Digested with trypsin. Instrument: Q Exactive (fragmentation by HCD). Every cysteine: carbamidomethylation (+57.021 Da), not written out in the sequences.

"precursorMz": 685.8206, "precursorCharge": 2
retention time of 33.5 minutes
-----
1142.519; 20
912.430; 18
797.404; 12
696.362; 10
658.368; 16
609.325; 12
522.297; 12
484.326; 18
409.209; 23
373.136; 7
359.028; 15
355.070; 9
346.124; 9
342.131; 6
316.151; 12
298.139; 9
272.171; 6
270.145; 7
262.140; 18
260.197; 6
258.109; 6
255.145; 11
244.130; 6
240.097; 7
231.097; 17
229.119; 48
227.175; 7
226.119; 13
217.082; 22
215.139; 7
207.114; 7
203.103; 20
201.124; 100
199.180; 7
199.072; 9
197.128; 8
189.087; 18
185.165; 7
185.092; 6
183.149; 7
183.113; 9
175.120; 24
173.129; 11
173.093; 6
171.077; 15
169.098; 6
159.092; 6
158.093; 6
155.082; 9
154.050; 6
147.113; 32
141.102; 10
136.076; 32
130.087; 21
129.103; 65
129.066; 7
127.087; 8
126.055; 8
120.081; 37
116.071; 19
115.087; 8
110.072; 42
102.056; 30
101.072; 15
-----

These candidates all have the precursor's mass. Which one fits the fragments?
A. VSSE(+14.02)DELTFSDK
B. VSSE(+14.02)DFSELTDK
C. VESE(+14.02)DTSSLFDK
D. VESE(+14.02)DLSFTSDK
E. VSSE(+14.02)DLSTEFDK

C.

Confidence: 90%
Labelled peaks: 102.056: Imm-E, 120.081: Imm-F, 129.103: y1-H2O, 130.087: y1-NH3, 147.113: y1, 201.124: a2, 229.119: b2, 244.130: y2-H2O, 262.140: y2, 298.139: b3-H2O, 316.151: b3, 346.124: int SE(+14.02)D, 409.209: y3, 522.297: y4, 609.325: y5, 696.362: y6, 797.404: y7, 912.430: y8, 1142.519: y10